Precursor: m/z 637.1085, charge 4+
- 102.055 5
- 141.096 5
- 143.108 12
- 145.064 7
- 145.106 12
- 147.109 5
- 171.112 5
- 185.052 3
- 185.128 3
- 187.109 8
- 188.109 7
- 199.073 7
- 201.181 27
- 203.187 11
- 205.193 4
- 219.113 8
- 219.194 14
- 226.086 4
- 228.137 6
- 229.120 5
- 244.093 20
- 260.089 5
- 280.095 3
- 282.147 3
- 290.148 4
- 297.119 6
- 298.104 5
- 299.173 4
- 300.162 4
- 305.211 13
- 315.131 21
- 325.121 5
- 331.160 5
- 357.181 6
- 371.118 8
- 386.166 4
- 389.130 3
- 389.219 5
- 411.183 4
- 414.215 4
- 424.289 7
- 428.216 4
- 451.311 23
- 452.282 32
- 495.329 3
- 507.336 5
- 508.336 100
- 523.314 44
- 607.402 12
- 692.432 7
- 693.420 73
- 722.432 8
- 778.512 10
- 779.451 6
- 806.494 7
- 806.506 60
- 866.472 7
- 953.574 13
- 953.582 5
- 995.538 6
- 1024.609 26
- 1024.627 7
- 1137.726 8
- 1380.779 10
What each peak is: 451.311 = y1 | 508.336 = y2 | 607.402 = y3 | 722.432 = y4 | 779.451 = y5 | 866.472 = y6 | 995.538 = y7 | 452.282 = b1 | 523.314 = b2 | 693.420 = b4 | 806.506 = b5 | 953.574 = b6 | 1024.609 = b7 | 1380.779 = b10 | 424.289 = a1 | 495.329 = a2 | 778.512 = a5 | 171.112 = internal-LG | 185.128 = internal-AL | 219.113 = internal-FA | 244.093 = internal-NE | 297.119 = internal-NEA-18 | 315.131 = internal-NEA | 389.130 = internal-ESGD | 389.219 = internal-GIFA | 102.055 = Imm-E | 305.211 = cleaved tag
Top hit: [+304.2054]-FALGIFAINEAVESGDVGK[+304.2054] - 99%
Modifications: an iTRAQ 8-plex tag on the N-terminus and an iTRAQ 8-plex tag on K19
Calculated monoisotopic mass: 2544.4049 Da
Matched intensity: 68%
Bonds covered: 14 of 18
Taxon: Homo sapiens

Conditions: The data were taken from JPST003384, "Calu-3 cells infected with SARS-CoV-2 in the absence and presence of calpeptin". The analysed material came from Homo sapiens. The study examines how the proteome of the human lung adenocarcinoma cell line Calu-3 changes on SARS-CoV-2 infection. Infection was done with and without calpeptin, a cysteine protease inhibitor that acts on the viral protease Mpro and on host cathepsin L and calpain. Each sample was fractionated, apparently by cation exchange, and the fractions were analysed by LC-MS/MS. Sample details: strain: Calu-3; material: cells. Digestion of the proteins employed trypsin. Acquisition was done on TripleTOF 5600.